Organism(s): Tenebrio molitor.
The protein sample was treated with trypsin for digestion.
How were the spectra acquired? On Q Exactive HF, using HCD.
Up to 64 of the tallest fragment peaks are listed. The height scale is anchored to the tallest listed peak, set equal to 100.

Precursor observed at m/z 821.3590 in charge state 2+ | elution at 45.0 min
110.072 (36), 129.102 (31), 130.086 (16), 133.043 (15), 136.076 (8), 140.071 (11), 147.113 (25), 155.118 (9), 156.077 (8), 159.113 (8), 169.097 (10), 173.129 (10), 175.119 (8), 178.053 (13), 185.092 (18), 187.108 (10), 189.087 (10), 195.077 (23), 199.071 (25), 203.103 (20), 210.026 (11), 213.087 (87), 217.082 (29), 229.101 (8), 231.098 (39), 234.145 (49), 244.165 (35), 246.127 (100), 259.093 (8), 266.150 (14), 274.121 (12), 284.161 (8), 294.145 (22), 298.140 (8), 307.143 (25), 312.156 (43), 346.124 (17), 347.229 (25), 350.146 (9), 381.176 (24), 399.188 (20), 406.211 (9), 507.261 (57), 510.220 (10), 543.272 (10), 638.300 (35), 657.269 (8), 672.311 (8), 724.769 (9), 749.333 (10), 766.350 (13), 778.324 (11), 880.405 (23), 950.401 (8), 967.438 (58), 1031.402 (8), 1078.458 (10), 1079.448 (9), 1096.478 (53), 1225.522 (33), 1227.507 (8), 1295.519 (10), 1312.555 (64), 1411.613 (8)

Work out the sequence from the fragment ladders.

Precursor: m/z 821.3590; charge: 2+; neutral mass: 1640.703 Da.

From a start of water plus a proton (19.018), the y ions read from the C-terminal end:
y1 147.113: +128.095 = K
y2 234.145: +87.032 = S
y3 347.229: +113.084 = L/I
y4 507.261: +160.032 = C(+57.02)
y5 638.300: +131.039 = M
y6 766.350: +128.050 = Q
y7 880.405: +114.055 = N
y8 967.438: +87.033 = S
y9 1096.478: +129.040 = E
y10 1225.522: +129.044 = E
y11 1312.555: +87.033 = S
y12 1411.613: +99.058 = V
Last y -> MH+ (whole peptide): 230.10 = a gap that may be E + T, or M + V (this step gives no order)

The steps fix [230.10 Da]VSEESNQMC(+57.02)LSK, where a mass stands for residues that they leave open. Each L may be isoleucine.

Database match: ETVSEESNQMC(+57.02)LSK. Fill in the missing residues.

230.10: ET, 230.090 by calculation
Calculated mass 1640.702 Da; observed 1640.703 Da.

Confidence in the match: high
Assignments:
* 147.113 = y1 +K
* 234.145 = y2 +S
* 347.229 = y3 +L
* 507.261 = y4 +C(+57.02)
* 638.300 = y5 +M
* 766.350 = y6 +Q
* 880.405 = y7 +N
* 967.438 = y8 +S
* 1096.478 = y9 +E
* 1225.522 = y10 +E
* 1312.555 = y11 +S
* 1411.613 = y12 +V
* 231.098 = b2 +ET
* 129.102 = y1-H2O
* 130.086 = y1-NH3
* 749.333 = y6-NH3
* 950.401 = y8-NH3
* 1078.458 = y9-H2O
* 1079.448 = y9-NH3
* 1295.519 = y11-NH3
* 213.087 = b2-H2O
* 312.156 = b3-H2O
* 399.188 = b4-H2O
* 657.269 = b6-H2O
* 203.103 = a2
* 159.113 = int. VS-CO
* 169.097 = int. VS-H2O
* 187.108 = int. VS
* 189.087 = int. SE-CO
* 199.071 = int. SE-H2O
* 217.082 = int. SE
* 246.127 = int. C(+57.02)L-CO
* 259.093 = int. EE
* 274.121 = int. C(+57.02)L
* 346.124 = int. SEE
* 133.043 = C(cam) immonium